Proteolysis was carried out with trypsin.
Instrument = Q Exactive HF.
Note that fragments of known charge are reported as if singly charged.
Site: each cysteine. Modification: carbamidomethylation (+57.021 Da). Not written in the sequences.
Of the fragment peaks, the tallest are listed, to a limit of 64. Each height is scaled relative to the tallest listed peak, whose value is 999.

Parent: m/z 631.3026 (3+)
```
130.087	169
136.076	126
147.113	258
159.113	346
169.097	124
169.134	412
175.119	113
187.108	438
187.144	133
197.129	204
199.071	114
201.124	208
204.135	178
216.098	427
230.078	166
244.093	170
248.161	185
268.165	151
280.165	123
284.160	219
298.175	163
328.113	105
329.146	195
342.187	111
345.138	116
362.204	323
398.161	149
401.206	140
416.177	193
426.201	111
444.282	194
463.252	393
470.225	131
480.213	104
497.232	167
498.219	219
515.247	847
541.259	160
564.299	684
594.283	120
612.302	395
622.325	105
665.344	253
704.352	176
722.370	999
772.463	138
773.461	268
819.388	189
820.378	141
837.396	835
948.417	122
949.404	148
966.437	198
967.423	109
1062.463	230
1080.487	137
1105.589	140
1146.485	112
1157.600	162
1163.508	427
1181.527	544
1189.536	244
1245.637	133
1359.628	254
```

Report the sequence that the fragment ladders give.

The precursor at m/z 631.3026 with charge 3+ has a neutral mass of 1890.886 Da.

Beginning at water plus a proton (19.018), read the y ions from the C-terminus:
y1 147.113: +128.095 = K
y2 248.161: +101.048 = T
y3 362.204: +114.043 = N
y4 463.252: +101.048 = T
y5 564.299: +101.047 = T
y6 665.344: +101.045 = T
y7 722.370: +57.026 = G
y8 837.396: +115.026 = D
y9 966.437: +129.041 = E
y10 1080.487: +114.050 = N
y11 1181.527: +101.040 = T
From: last y ion; to: whole peptide (MH+); difference: 710.37 = unidentified residues

Starting from a proton (1.007), the b series reads from the N-terminus:
b2 187.108: +186.101 = tentatively S + V, order unknown
b4 401.206: +214.098 = tentatively D + V, order unknown
b5 515.247: +114.041 = N
b6 612.302: +97.055 = P

The complement of y 1181.527 lies 99.07 from b 612.302: V

Reading, N- to C-terminus: [186.101 Da][214.098 Da]NPVTNEDGTTTNTK (unresolved stretches are given as masses).

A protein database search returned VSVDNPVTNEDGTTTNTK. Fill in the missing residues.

186.101: VS, 186.100 by calculation
214.098: VD, 214.095 by calculation
The peptide's calculated mass is 1890.881 Da.

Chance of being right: 99%
Fragment annotation: y7 (722.370) | b5 (515.247) | y8 (837.396) | y5 (564.299) | y11 (1181.527) | b2 (187.108) | TN internal (216.098) | PV-CO internal (169.134) | b6 (612.302) | y4 (463.252) | a2 (159.113) | y3 (362.204) | y1 (147.113) | y6 (665.344) | y10-H2O (1062.463) | b5-NH3 (498.219) | VT internal (201.124) | PV internal (197.129) | y9 (966.437) | VDN internal (329.146) | SVDN internal (416.177) | y8-H2O (819.388) | y2 (248.161) | y7-H2O (704.352) | NE internal (244.093) | y1-NH3 (130.087) | b5-H2O (497.232) | DN internal (230.078) | PVT internal (298.175) | PVTNE internal (541.259) | b3-H2O (268.165) | y9-NH3 (949.404) | b4 (401.206) | y10 (1080.487) | b2-H2O (169.097) | PVT-H2O internal (280.165) | TNE internal (345.138) | VDNP internal (426.201)